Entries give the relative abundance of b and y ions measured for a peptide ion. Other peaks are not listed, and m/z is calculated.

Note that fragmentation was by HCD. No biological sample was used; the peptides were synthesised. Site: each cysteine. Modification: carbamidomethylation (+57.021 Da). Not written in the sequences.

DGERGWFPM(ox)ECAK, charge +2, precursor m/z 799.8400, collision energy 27
(147.11, 0.087) = y1
(218.15, 0.087) = y2
(378.18, 0.130) = y3
(458.20, 0.043) = b4
(507.22, 0.043) = y4
(649.29, 0.065) = y10 2+
(701.30, 0.109) = b6
(742.33, 1.000) = y12 2+
(751.31, 0.391) = y6
(848.37, 0.630) = b7
(898.38, 0.087) = y7
(1092.46, 0.043) = b9
(1221.50, 0.065) = b10
(1452.57, 0.065) = b12

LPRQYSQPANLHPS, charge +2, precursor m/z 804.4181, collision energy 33
(203.10, 1.000) = y2
(211.14, 0.030) = b2
(340.16, 0.280) = y3
(437.23, 0.070) = b7 2+
(485.76, 0.120) = b8 2+
(495.30, 0.090) = b4
(521.28, 0.140) = b9 2+
(567.29, 0.030) = y5
(578.30, 0.130) = b10 2+
(634.84, 0.350) = b11 2+
(658.37, 0.100) = b5
(703.37, 0.320) = b12 2+
(735.38, 0.050) = y7
(745.40, 0.090) = b6
(873.46, 0.850) = b7
(1041.55, 0.180) = b9
(1155.59, 0.570) = b10
(1268.67, 0.820) = b11
(1405.73, 0.220) = b12

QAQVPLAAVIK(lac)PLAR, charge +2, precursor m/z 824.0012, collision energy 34
(175.12, 0.053) = y1
(200.10, 0.080) = b2
(246.16, 0.006) = y2
(328.16, 0.356) = b3
(427.23, 0.055) = b4
(456.29, 0.082) = y4
(610.89, 0.009) = y11 2+
(656.41, 0.050) = y5
(769.49, 0.076) = y6
(868.56, 0.075) = y7
(939.60, 0.108) = y8
(1010.64, 0.098) = y9
(1123.72, 0.049) = y10
(1220.77, 1.000) = y11
(1319.84, 0.068) = y12
(1447.90, 0.023) = y13

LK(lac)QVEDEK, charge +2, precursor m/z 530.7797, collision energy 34
(147.11, 0.250) = y1
(276.16, 0.617) = y2
(314.21, 0.769) = b2
(374.18, 0.005) = y6 2+
(391.18, 0.344) = y3
(442.27, 0.261) = b3
(474.24, 0.195) = y7 2+
(520.22, 0.436) = y4
(541.33, 0.057) = b4
(619.29, 0.604) = y5
(670.38, 0.014) = b5
(747.35, 1.000) = y6
(785.40, 0.020) = b6
(914.45, 0.004) = b7
(947.47, 0.688) = y7

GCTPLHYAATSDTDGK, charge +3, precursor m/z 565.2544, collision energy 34
(147.11, 1.000) = y1
(204.13, 0.774) = y2
(218.06, 0.421) = b2
(319.16, 0.172) = y3
(420.21, 0.330) = y4
(535.24, 0.584) = y5
(583.26, 0.433) = y11 2+
(622.27, 0.474) = y6
(688.33, 0.318) = y13 2+
(723.32, 0.195) = y7
(738.85, 0.354) = y14 2+
(794.35, 0.433) = y8
(865.39, 0.540) = y9
(1028.45, 0.705) = y10
(1165.51, 0.229) = y11